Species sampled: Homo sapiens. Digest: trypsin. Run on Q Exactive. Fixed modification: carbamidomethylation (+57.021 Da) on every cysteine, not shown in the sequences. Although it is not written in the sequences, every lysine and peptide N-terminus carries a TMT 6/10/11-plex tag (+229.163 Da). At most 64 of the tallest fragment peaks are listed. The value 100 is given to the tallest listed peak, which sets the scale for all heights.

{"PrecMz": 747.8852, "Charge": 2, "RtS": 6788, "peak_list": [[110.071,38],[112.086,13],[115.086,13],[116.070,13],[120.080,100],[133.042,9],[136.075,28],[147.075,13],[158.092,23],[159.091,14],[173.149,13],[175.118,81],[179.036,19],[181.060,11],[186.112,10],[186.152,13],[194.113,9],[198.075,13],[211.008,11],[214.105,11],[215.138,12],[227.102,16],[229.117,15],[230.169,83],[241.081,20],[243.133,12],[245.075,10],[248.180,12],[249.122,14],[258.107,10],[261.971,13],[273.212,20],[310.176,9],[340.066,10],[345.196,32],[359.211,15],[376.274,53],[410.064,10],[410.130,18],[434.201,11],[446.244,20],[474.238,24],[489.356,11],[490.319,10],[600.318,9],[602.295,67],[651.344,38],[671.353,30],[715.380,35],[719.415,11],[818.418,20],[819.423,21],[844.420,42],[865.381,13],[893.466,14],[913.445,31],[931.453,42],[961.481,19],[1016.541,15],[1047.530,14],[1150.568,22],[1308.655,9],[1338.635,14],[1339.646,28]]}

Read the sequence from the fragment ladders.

The neutral mass of the precursor (m/z 747.8852, 2+) is 1493.756 Da.

y ladder (C-terminus first), start = water + proton (19.018):
y1 175.118: +156.100 = R
y? 651.344: +476.226 = residues not identified by this step
y? 893.466: +242.122 = a gap (could be E + L/I, in either order)
y? 1150.568: +257.102 = a gap (could be A + W, or C(+57.02) + P, or E + Q, in either order)
Last y -> MH+ (whole peptide): 344.20 = D with the terminal +229.16

b series, reading in from the N-terminus, initial value a proton (1.007):
b1 345.196: +344.189 = D with the terminal +229.16
b2 474.238: +129.042 = E
b3 602.295: +128.057 = Q
b4 715.380: +113.085 = L/I
b5 844.420: +129.040 = E
b6 931.453: +87.033 = S

Given the precursor mass, the b ion at 931.453 and the y ion at 175.118 break bonds that are 389.20 apart: residues not identified by this step

Result: DEQLES{389.20}R, incomplete where a mass is shown. L = Leu or Ile.

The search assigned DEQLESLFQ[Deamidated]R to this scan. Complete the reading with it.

LFQ[Deamidated] accounts for the 389.20 gap (calc. 389.195).
Whole peptide: calculated 1493.756 Da, measured 1493.756.

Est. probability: 0.98
Fragment matches:
- immonium R-NH3, 112.09
- immonium F, 120.08
- y1-NH3, 158.09
- y1, 175.12
- internal LE-CO, 215.14
- whole tag, 230.17
- internal LE, 243.13
- internal EQ, 258.11
- b1, 345.20
- y3-NH3, 434.20
- a2, 446.24
- b2, 474.24
- b3, 602.30
- y5, 651.34
- b4, 715.38
- b5, 844.42
- y7, 893.47
- b6-H2O, 913.45
- b6, 931.45
- y9, 1150.57